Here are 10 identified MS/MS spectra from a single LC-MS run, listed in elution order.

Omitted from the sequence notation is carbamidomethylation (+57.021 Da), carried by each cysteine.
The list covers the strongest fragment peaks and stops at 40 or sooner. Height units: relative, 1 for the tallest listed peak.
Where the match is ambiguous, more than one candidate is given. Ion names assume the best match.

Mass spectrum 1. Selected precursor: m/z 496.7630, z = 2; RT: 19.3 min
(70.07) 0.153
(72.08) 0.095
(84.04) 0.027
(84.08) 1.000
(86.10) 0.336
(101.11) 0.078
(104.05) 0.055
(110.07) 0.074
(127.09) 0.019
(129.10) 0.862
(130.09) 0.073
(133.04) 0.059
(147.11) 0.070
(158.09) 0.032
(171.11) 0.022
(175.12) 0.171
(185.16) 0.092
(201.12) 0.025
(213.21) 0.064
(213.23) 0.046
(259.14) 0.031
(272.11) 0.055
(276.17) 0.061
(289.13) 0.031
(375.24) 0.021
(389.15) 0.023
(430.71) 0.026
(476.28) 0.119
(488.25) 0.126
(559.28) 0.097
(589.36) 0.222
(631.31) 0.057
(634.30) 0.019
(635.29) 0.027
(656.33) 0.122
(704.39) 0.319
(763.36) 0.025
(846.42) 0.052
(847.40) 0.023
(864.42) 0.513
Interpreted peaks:
- y1+ +R, 175.12
- y2+ +T, 276.17
- y3+ +V, 375.24
- y4+ +T, 476.28
- y5+ +L, 589.36
- y6+ +D, 704.39
- y7+ +C, 864.42
- b2+ +KC, 289.13
- y1-NH3+, 158.09
- y2-NH3+, 259.14
- y7-NH3+, 847.40
- b2-NH3+, 272.11
- a1+, 101.11
- parent-NH3++, 488.25
- int(TV), 201.12
- int(CDL), 389.15
- imm. V, 72.08
- imm. K-NH3, 84.08
- imm. L/I, 86.10
- imm. C(cam), 133.04
Match: KCDLTVTR, 99%

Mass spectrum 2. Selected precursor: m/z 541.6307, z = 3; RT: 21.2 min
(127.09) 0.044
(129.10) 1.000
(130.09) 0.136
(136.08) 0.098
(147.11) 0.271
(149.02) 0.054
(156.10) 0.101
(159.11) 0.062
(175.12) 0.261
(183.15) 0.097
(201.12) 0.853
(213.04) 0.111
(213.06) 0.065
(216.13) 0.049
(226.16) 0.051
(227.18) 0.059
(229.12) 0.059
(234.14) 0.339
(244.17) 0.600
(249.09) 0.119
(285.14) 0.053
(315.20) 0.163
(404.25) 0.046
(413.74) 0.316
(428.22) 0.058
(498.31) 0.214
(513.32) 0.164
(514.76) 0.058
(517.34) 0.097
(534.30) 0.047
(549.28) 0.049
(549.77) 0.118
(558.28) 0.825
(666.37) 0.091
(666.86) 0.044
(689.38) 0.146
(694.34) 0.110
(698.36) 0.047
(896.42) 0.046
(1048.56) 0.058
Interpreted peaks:
- y1+ +K, 147.11
- y2+ +S, 234.14
- y4+ +GI, 404.25
- y5+ +I, 517.34
- y7+ +GD, 689.38
- y11+, 1048.56
- y14++ +TM(+15.99)V, 698.36
- y1-H2O+, 129.10
- y1-NH3+, 130.09
- y2-H2O+, 216.13
Match: KVTM(+15.99)VSSGKGDIGISK, 90%

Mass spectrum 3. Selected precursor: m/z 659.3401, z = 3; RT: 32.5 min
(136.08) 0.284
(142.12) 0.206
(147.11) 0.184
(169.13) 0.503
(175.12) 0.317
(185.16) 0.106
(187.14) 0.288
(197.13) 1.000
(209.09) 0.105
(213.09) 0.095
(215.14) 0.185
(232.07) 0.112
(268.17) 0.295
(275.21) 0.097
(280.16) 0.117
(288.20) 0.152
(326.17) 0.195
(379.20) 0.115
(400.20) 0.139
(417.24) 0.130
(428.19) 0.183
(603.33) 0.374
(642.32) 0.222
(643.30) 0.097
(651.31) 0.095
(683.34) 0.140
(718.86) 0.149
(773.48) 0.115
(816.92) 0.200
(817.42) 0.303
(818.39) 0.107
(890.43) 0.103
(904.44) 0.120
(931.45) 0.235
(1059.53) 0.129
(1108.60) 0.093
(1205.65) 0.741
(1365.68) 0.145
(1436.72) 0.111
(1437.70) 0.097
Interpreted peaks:
- y1+ +K, 147.11
- y2+ +K, 275.21
- y6+, 773.48
- y9+ +GYD, 1108.60
- y10+ +P, 1205.65
- y10++, 603.33
- y11+ +C, 1365.68
- y11++, 683.34
- y12+ +A, 1436.72
- y12++, 718.86
- y14++ +PV, 816.92
- b2+ +LT, 215.14
- b2-H2O+, 197.13
- b3-H2O+, 326.17
- a2+, 187.14
- int(AC), 232.07
- int(PVA), 268.17
- int(PVAC), 428.19
- imm. Y, 136.08
- y14++ iso1, 817.42
Match: LTEPVACPGYDKEQLKK, 90%

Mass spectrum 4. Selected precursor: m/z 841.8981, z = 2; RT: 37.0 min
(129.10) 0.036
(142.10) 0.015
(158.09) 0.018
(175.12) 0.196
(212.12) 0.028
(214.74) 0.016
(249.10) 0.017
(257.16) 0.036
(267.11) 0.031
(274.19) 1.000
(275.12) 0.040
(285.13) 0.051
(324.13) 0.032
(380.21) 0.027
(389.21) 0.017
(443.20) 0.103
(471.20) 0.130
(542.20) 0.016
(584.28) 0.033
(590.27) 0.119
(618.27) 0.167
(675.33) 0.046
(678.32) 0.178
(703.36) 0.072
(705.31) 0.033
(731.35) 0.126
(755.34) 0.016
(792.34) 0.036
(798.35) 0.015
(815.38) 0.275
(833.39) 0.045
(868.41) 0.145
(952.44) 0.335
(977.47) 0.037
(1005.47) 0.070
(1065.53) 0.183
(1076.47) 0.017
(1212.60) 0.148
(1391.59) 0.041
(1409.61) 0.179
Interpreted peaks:
- y1+ +R, 175.12
- y2+ +V, 274.19
- y3+ +D, 389.21
- y6+ +GTM, 678.32
- y7+ +H, 815.38
- y8+ +H, 952.44
- y9+ +L, 1065.53
- y10+ +F, 1212.60
- y11++ +H, 675.33
- b4+, 471.20
- b5+ +F, 618.27
- b6+ +L, 731.35
- b7+ +H, 868.41
- b8+ +H, 1005.47
- b12+, 1409.61
- b12++, 705.31
- y1-NH3+, 158.09
- y2-NH3+, 257.16
- y7-NH3+, 798.35
- b12-H2O+, 1391.59
- a4+, 443.20
- a5+, 590.27
- a6+, 703.36
- a8+, 977.47
- parent-NH3++, 833.39
- int(EH-H2O), 249.10
- int(EH), 267.11
- int(HH), 275.12
- int(HF), 285.13
- int(GEH), 324.13
Match: FGEHFLHHGTMDVR, 99%

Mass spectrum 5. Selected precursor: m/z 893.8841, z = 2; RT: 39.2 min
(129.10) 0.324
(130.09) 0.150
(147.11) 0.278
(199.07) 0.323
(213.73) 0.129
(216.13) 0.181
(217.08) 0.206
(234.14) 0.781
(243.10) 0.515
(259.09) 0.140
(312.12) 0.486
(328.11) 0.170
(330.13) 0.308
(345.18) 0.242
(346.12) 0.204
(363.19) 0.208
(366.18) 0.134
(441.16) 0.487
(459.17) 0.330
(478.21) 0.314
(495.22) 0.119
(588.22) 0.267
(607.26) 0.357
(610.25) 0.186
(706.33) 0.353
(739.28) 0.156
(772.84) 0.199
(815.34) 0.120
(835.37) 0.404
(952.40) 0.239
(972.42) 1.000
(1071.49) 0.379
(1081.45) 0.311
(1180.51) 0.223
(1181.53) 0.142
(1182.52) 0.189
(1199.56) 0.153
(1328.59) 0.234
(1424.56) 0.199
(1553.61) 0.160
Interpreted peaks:
- y1+ +K, 147.11
- y2+ +S, 234.14
- y3+ +E, 363.19
- y4+ +D, 478.21
- y5+ +E, 607.26
- y6+ +V, 706.33
- y7+ +E, 835.37
- y8+ +H, 972.42
- y9+ +V, 1071.49
- y10+ +Q, 1199.56
- y11+ +E, 1328.59
- y13++ +SE, 772.84
- b2+ +(+42.01)-AE, 243.10
- b3+ +S, 330.13
- b4+ +E, 459.17
- b5+ +E, 588.22
- b7+ +QV, 815.34
- b8+ +H, 952.40
- b9+ +E, 1081.45
- b10+ +V, 1180.51
- b12+ +ED, 1424.56
- b13+ +E, 1553.61
- y1-H2O+, 129.10
- y1-NH3+, 130.09
- y2-H2O+, 216.13
- y3-H2O+, 345.18
- y10-H2O+, 1181.53
- y10-NH3+, 1182.52
- b3-H2O+, 312.12
- b4-H2O+, 441.16
- int(ES-H2O), 199.07
- int(ES), 217.08
- int(EE), 259.09
- int(ESE-H2O), 328.11
- int(ESE), 346.12
- int(VHE), 366.18
Match: (+42.01)-AESEEQVHEVEDESK, 99%

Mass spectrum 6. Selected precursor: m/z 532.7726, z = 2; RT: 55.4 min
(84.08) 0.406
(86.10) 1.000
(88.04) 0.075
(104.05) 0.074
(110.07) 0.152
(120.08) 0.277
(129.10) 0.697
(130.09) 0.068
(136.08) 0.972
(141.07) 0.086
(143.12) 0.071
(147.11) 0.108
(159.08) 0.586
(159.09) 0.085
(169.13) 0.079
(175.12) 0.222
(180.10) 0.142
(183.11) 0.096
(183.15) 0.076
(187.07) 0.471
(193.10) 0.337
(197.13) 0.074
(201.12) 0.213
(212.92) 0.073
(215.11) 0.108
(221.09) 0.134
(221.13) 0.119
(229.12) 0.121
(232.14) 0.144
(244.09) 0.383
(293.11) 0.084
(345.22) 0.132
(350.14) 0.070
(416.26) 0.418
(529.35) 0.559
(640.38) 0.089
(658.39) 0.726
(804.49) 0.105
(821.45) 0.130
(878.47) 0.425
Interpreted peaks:
- y1+ +R, 175.12
- y2+ +G, 232.14
- y3+ +L, 345.22
- y4+ +A, 416.26
- y5+ +I, 529.35
- y6+ +E, 658.39
- y7+ +Y, 821.45
- y8+ +G, 878.47
- b2+ +DA, 187.07
- b3+ +G, 244.09
- y2-NH3+, 215.11
- y6-H2O+, 640.38
- a1+, 88.04
- a2+, 159.08
- int(GY-CO), 193.10
- int(GY), 221.09
- int(YE), 293.11
- int(GYE), 350.14
- imm. L/I, 86.10
- imm. Y, 136.08
Match: DAGYEIALGR, 99%

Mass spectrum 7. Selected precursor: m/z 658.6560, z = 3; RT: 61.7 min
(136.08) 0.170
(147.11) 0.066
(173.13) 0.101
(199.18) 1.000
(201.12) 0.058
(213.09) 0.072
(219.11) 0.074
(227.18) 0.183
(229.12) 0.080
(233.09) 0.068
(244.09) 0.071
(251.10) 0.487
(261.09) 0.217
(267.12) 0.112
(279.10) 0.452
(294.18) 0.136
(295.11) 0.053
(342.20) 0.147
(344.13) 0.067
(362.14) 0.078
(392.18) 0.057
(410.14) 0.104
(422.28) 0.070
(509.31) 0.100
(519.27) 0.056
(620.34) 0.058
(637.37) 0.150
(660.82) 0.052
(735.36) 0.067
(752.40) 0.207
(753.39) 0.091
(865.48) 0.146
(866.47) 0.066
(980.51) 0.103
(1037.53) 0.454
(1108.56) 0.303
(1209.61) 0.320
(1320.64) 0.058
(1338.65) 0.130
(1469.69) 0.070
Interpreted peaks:
- y1+ +K, 147.11
- y2+ +F, 294.18
- y3+ +K, 422.28
- y4+ +S, 509.31
- y5+ +Q, 637.37
- y6+ +D, 752.40
- y7+ +I, 865.48
- y8+ +D, 980.51
- y9+ +G, 1037.53
- y9++, 519.27
- y10+ +A, 1108.56
- y11+ +T, 1209.61
- y12+ +E, 1338.65
- y13+ +M, 1469.69
- y13++, 735.36
- b2+ +LI, 227.18
- b3+ +D, 342.20
- y5-NH3+, 620.34
- y12-H2O+, 1320.64
- y12-H2O++, 660.82
- a2+, 199.18
- int(ID-CO), 201.12
- int(ID), 229.12
- int(ME-CO), 233.09
- int(DQ), 244.09
- int(DY-CO), 251.10
- int(ME), 261.09
- int(YM-CO), 267.12
- int(DY), 279.10
- int(YM), 295.11
- int(MET-H2O), 344.13
- int(MET), 362.14
- int(IDY), 392.18
- int(DYM), 410.14
- imm. Y, 136.08
Match: LIDYMETAGDIDQSKFK, 99%

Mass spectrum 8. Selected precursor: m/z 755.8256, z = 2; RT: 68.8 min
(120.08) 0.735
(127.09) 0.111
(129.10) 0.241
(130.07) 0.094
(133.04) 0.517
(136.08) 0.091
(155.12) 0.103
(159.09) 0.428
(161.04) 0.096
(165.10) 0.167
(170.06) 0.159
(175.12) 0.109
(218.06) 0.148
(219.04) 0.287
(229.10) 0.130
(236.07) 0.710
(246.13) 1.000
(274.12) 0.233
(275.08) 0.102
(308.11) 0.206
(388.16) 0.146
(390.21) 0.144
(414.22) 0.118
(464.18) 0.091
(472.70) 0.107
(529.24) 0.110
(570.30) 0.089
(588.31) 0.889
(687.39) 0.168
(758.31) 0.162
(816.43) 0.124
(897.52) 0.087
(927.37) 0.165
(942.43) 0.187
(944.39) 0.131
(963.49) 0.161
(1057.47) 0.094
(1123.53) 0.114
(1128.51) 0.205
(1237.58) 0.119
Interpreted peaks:
- y2+ +CG, 236.07
- b5+, 529.24
- b8+ +HYD, 944.39
- b8++, 472.70
- b9+ +I, 1057.47
- b10+ +A, 1128.51
- y2-H2O+, 218.06
- imm. F, 120.08
- imm. C(cam), 133.04
- imm. Y, 136.08
- imm. W, 159.09
Match: WPGSTHYDIAFCG, 90%

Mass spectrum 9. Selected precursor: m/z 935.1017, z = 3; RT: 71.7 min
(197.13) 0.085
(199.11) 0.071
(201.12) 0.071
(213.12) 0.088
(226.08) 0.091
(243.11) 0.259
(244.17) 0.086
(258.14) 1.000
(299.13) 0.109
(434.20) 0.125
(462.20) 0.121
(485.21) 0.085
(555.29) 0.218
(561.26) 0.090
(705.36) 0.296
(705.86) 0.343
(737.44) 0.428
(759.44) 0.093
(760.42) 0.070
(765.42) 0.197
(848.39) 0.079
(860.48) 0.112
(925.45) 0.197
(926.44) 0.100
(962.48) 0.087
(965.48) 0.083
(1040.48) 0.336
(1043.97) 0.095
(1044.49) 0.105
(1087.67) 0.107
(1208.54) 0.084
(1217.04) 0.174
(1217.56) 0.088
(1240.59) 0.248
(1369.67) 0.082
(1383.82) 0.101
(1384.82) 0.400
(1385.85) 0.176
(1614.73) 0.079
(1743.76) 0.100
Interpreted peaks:
- y5+, 555.29
- y7+ +PL, 765.42
- y8+ +C, 925.45
- y9+ +D, 1040.48
- y11+ +TV, 1240.59
- y14+ +NME, 1614.73
- y15+ +E, 1743.76
- y21++, 1217.04
- b3+ +SGL, 258.14
- y2-NH3+, 201.12
- int(PSN), 299.13
- int(PSNY), 462.20
- int(PSNYV), 561.26
Match: SGLIPSNYVEENMETVDCPLHEAAK, 90%

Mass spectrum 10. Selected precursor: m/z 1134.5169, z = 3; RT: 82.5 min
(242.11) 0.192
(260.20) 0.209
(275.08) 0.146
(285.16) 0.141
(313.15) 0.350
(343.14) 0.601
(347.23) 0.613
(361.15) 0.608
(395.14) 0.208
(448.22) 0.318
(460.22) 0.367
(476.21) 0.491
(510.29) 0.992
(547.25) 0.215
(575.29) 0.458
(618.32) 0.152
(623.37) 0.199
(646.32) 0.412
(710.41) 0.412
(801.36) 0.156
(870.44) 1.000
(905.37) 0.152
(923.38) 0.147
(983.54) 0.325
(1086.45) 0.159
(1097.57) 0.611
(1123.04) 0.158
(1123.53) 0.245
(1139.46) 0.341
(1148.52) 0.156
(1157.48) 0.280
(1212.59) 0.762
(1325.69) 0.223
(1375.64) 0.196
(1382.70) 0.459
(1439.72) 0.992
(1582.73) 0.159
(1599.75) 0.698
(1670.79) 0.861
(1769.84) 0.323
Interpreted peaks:
- y2+ +LK, 260.20
- y3+ +S, 347.23
- y4+ +Y, 510.29
- y5+ +I, 623.37
- y6+ +S, 710.41
- y7+ +C, 870.44
- y9+ +NI, 1097.57
- y10+ +D, 1212.59
- y11+ +L, 1325.69
- y12+ +G, 1382.70
- y13+ +G, 1439.72
- y14+ +C, 1599.75
- y15+ +A, 1670.79
- y16+ +V, 1769.84
- y21++, 1123.04
- b3+ +SSW, 361.15
- b4+ +V, 460.22
- b8+, 923.38
- b9+ +Y, 1086.45
- b10+ +A, 1157.48
- y14-NH3+, 1582.73
- b3-H2O+, 343.14
- b8-H2O+, 905.37
- b10-H2O+, 1139.46
- int(PSG), 242.11
- int(CGG), 275.08
- int(APSG), 313.15
- int(CAY), 395.14
- int(PSGAY), 476.21
- int(PSGAYV), 575.29
- y21++ iso1, 1123.53
Match: SSWVMTCAYAPSGAYVACGGLDNICSIYSLK, 99%

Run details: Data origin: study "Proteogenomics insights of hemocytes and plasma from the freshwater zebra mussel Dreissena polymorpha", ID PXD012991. The origin of the sample is Dreissena polymorpha. Proteogenomic study of zebra mussel hemolymph combining RNA-seq-derived protein databases with shotgun proteomics to discover immune proteins in hemocytes and plasma. Four hemolymph-derived protein samples were analysed. Proteins were proteolysed with trypsin. The experiment used Q Exactive as its mass spectrometer.